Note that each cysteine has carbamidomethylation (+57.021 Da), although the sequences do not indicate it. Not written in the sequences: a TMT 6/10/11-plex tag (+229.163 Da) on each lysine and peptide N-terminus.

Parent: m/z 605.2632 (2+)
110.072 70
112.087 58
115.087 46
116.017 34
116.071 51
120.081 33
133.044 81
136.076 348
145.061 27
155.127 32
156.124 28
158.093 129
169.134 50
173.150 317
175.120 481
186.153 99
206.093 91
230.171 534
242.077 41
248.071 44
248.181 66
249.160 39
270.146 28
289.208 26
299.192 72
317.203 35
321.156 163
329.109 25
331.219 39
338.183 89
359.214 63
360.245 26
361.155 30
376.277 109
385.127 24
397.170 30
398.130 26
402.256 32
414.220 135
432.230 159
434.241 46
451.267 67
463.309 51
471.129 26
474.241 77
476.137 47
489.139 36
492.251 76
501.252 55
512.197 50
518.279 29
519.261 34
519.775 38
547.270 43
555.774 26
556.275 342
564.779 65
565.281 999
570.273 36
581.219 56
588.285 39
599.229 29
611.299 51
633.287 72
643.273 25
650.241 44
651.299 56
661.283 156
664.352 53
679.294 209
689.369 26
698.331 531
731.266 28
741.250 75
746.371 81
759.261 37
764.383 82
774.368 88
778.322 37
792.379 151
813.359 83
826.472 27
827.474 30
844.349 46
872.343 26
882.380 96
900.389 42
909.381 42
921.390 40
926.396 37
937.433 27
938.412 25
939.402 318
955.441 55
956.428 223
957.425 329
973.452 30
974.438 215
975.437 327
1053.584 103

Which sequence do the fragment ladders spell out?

For precursor m/z 605.2632 and charge 2+: neutral mass 1208.512 Da.

From a start of water plus a proton (19.018), the y ions read from the C-terminal end:
y1 175.120: +156.102 = R
y2 338.183: +163.063 = Y
y3 451.267: +113.084 = L/I
y4 611.299: +160.032 = C(+57.02)
y5 698.331: +87.032 = S
y6 813.359: +115.028 = D
From the final y ion to the whole peptide (MH+): 396.16 = S(+79.97) with the terminal +229.16

We read the b series from the N-terminus, starting from a proton (1.007):
b1 397.170: +396.163 = S(+79.97) with the terminal +229.16
b2 512.197: +115.027 = D
b3 599.229: +87.032 = S
b4 759.261: +160.032 = C(+57.02)
b5 872.343: +113.082 = L/I
MH+ less water exceeds the last b ion by 319.17, corresponding to a gap consistent with R + Y

The assignment is S[Phospho]DSCLYR, and calculation gives its mass as 1208.510 Da. Telling L from I takes more than these masses.

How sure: confident
Annotated peaks: 112.087: imm R-NH3, 133.044: imm C(cam), 136.076: imm Y, 158.093: y1-NH3, 175.120: y1, 230.171: tag ion, 321.156: y2-NH3, 338.183: y2, 361.155: SCL internal, 397.170: b1, 414.220: b2-H3PO4, 434.241: y3-NH3, 451.267: y3, 501.252: b3-H3PO4, 512.197: b2, 556.275: precursor-H3PO4^2, 581.219: b3-H2O, 599.229: b3, 611.299: y4, 661.283: b4-H3PO4, 698.331: y5, 731.266: a4, 741.250: b4-H2O, 759.261: b4, 774.368: b5-H3PO4, 813.359: y6, 844.349: a5, 872.343: b5, 937.433: b6-H3PO4